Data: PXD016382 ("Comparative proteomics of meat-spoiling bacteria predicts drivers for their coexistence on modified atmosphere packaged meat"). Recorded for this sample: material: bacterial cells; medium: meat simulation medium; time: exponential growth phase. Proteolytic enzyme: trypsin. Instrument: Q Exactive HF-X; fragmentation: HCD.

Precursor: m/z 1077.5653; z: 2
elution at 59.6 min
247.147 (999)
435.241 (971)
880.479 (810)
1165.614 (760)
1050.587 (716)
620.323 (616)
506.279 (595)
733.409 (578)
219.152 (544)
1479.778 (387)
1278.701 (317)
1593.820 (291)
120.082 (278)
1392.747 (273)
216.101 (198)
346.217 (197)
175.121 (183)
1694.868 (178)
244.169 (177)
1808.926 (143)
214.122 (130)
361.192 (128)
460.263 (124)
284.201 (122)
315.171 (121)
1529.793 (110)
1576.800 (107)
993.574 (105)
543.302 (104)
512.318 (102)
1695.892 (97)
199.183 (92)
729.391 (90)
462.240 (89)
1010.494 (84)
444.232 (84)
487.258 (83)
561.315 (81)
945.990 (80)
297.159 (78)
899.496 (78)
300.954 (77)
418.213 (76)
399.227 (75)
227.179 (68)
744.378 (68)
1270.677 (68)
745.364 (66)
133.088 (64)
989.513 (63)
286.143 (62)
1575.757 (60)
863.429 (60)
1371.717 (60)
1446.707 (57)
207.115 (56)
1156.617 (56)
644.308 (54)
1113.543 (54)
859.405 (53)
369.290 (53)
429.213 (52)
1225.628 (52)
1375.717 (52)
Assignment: VFVNTNSNLDGLFLNAPYR 0.99
Formula: C98H148N26O29
Mass error: +11.8 ppm
Backbone bonds with an ion: 15 of 18
From protein: dextransucrase (KIJ07_01180, A0ABS7V231)
Location: 1485-1503
Measured neutral mass: 2153.116 Da
Fragment assignments:
247.147 (999) = b2
435.241 (971) = y3
880.479 (810) = y7
1165.614 (760) = y10
1050.587 (716) = y9
620.323 (616) = y5
506.279 (595) = y4
733.409 (578) = y6
219.152 (544) = a2
1479.778 (387) = y13
1278.701 (317) = y11
1593.820 (291) = y14
120.082 (278) = immonium F
1392.747 (273) = y12
216.101 (198) = int. NT
346.217 (197) = b3
175.121 (183) = y1
1694.868 (178) = y15
244.169 (177) = ?
1808.926 (143) = y16
214.122 (130) = int. VN
361.192 (128) = int. FVN
460.263 (124) = b4
284.201 (122) = ?
315.171 (121) = int. VNT
1529.793 (110) = ?
1576.800 (107) = y14-NH3
993.574 (105) = ?
543.302 (104) = b5-H2O
512.318 (102) = ?
1695.892 (97) = ?
199.183 (92) = ?
729.391 (90) = ?
462.240 (89) = int. FVNT
1010.494 (84) = ?
444.232 (84) = ?
487.258 (83) = ?
561.315 (81) = b5
945.990 (80) = y17-NH3²⁺
297.159 (78) = int. VNT-H2O
899.496 (78) = ?
300.954 (77) = ?
418.213 (76) = y3-NH3
399.227 (75) = int. LDGL
227.179 (68) = ?
744.378 (68) = b7-H2O
1270.677 (68) = ?
745.364 (66) = b7-NH3
133.088 (64) = ?
989.513 (63) = b9
286.143 (62) = int. LDG
1575.757 (60) = ?
863.429 (60) = ?
1371.717 (60) = ?
1446.707 (57) = ?
207.115 (56) = ?
1156.617 (56) = ?
644.308 (54) = ?
1113.543 (54) = ?
859.405 (53) = b8-NH3
369.290 (53) = ?
429.213 (52) = int. VNTN
1225.628 (52) = ?
1375.717 (52) = y12-NH3